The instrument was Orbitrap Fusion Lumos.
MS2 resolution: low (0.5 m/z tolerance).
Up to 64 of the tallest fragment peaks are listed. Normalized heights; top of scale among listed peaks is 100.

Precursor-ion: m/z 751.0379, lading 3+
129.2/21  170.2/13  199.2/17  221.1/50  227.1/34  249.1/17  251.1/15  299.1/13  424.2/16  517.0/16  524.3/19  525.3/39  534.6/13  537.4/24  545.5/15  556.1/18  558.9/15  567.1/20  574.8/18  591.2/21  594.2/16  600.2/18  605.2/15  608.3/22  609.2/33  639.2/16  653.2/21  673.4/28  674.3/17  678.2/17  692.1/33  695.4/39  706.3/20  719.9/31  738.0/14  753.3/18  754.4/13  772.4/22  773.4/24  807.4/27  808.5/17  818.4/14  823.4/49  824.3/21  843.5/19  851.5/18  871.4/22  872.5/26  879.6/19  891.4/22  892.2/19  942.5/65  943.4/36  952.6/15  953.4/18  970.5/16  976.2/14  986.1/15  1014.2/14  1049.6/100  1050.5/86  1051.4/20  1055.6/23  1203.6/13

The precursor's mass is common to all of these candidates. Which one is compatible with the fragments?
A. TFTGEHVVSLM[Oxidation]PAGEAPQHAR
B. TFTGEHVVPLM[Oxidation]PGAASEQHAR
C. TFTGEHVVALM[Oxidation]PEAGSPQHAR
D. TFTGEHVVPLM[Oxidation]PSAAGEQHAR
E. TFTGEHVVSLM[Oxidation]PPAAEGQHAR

Choice C, TFTGEHVVALM[Oxidation]PEAGSPQHAR. The matched b and y ions number 8 for A, 5 for B, 12 for C, 4 for D and 6 for E.

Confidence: confident
Annotated peaks: 221.1 = a2; 249.1 = b2; 525.3 = y10^2; 608.3 = y5; 673.4 = b6; 695.4 = y6; 772.4 = b7; 823.4 = y8; 824.3 = y8 isotope; 843.5 = a8; 942.5 = b9; 943.4 = b9 isotope; 952.6 = y9; 1049.6 = y10; 1055.6 = b10